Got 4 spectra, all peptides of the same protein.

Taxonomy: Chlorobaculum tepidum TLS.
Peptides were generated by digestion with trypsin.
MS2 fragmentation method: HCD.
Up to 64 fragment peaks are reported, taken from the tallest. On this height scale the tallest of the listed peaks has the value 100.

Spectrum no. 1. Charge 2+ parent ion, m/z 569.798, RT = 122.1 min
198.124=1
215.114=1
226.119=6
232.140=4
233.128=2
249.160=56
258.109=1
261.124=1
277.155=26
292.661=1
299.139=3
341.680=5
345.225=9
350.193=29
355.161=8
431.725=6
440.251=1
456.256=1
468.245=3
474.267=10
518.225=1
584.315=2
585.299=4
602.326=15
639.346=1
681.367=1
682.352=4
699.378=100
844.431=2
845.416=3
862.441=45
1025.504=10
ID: LYYPQEIGR
Match confidence: 99%
Assigned peaks:
* 198.124 = internal-PQ-CO
* 215.114 = y2-NH3
* 226.119 = internal-PQ
* 232.140 = y2
* 233.128 = internal-YP-CO
* 249.160 = a2
* 258.109 = internal-QE
* 261.124 = internal-YP
* 277.155 = b2
* 292.661 = y5-H2O^2+
* 341.680 = y6-NH3^2+
* 345.225 = y3
* 350.193 = y6^2+
* 355.161 = internal-PQE
* 431.725 = y7^2+
* 456.256 = y4-H2O
* 468.245 = internal-PQEI
* 474.267 = y4
* 518.225 = internal-YPQE
* 584.315 = y5-H2O
* 585.299 = y5-NH3
* 602.326 = y5
* 681.367 = y6-H2O
* 682.352 = y6-NH3
* 699.378 = y6
* 844.431 = y7-H2O
* 845.416 = y7-NH3
* 862.441 = y7
* 1025.504 = y8

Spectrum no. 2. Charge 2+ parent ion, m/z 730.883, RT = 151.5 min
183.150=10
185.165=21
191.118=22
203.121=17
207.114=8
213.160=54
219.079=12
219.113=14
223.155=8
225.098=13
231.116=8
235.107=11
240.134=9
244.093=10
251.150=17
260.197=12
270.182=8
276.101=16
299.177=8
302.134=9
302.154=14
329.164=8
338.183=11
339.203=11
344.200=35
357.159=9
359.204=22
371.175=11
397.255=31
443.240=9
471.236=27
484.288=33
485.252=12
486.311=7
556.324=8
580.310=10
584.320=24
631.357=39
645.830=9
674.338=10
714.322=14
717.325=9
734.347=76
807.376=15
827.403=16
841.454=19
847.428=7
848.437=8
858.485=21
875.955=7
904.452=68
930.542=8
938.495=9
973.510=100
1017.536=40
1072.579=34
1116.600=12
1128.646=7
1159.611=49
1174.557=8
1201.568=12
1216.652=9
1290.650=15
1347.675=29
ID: IGMSVDQVFSHIK
Match confidence: 99%
Assigned peaks:
* 260.197 = y2
* 276.101 = internal-GMS
* 302.134 = internal-SVD
* 302.154 = b3
* 338.183 = internal-SHI
* 371.175 = b4-H2O
* 397.255 = y3
* 471.236 = internal-VFSH
* 484.288 = y4
* 485.252 = internal-FSHI
* 580.310 = y10^2+
* 631.357 = y5
* 645.830 = y11^2+
* 674.338 = y12^2+
* 841.454 = y7-NH3
* 858.485 = y7
* 973.510 = y8
* 1072.579 = y9
* 1159.611 = y10
* 1201.568 = b11
* 1290.650 = y11
* 1347.675 = y12

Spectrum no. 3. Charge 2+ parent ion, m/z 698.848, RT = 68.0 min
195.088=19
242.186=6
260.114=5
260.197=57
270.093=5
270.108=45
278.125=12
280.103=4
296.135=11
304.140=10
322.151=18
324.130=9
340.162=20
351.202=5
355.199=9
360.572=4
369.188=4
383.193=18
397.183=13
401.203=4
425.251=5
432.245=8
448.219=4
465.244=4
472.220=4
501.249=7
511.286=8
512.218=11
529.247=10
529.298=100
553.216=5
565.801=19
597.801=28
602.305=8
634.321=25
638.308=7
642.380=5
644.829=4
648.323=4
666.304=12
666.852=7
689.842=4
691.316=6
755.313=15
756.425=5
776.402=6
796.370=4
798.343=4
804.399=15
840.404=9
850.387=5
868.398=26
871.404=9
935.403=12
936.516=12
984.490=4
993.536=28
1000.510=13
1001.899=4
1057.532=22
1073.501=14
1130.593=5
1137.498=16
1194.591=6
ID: TTHGPM[+15.9949]NIPGDLK
Match confidence: 98%
Assigned peaks:
* 195.088 = internal-HG
* 242.186 = y2-H2O
* 260.197 = y2
* 270.108 = internal-PGD
* 278.125 = internal-THG-H2O
* 296.135 = internal-THG
* 322.151 = b3-H2O
* 340.162 = b3
* 369.188 = a4
* 383.193 = internal-IPGD
* 397.183 = b4
* 432.245 = y4
* 472.220 = internal-PM[+15.9949]NI
* 511.286 = y5-H2O
* 529.298 = y5
* 565.801 = y11-CH4SO^2+
* 597.801 = y11^2+
* 642.380 = y6
* 648.323 = y12^2+
* 666.852 = prec-CH4SO^2+
* 689.842 = prec-H2O^2+
* 691.316 = b7-CH4SO
* 755.313 = b7
* 756.425 = y7
* 804.399 = b8-CH4SO
* 840.404 = a8
* 850.387 = b8-H2O
* 868.398 = b8
* 936.516 = y9-CH4SO
* 993.536 = y10-CH4SO
* 1000.510 = y9
* 1057.532 = y10
* 1073.501 = b11-CH4SO
* 1130.593 = y11-CH4SO
* 1137.498 = b11
* 1194.591 = y11

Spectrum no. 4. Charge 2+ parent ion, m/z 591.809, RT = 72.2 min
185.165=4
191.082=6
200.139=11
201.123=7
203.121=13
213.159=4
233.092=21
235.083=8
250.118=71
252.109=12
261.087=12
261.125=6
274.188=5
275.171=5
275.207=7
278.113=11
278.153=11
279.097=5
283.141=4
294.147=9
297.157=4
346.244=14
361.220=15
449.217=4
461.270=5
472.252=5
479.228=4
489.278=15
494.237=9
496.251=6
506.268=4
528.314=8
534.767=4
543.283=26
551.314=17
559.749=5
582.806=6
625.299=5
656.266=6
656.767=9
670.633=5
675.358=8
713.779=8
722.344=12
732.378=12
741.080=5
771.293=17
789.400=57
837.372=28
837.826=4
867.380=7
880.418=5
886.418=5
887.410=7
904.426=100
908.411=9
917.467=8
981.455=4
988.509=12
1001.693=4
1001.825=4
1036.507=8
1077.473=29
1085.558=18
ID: PPANNVEDAKK
Match confidence: 99%
Assigned peaks:
* 275.207 = y2
* 283.141 = internal-PAN
* 346.244 = y3
* 461.270 = y4
* 494.237 = b5
* 496.251 = internal-PANNV
* 534.767 = y10-NH3^2+
* 543.283 = y10^2+
* 582.806 = prec-H2O^2+
* 722.344 = b7
* 837.372 = b8
* 880.418 = a9
* 908.411 = b9
* 917.467 = y8
* 988.509 = y9
* 1036.507 = b10
* 1085.558 = y10

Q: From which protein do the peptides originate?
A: Peroxiredoxin (CT1747, Q8KBN8).

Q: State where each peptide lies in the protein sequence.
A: TTHGPMNIPGDLK (15-27), IGMSVDQVFSHIK (66-78), LYYPQEIGR (134-142), PPANNVEDAKK (181-191).

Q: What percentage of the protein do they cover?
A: They cover 46 of 211 residues (22%).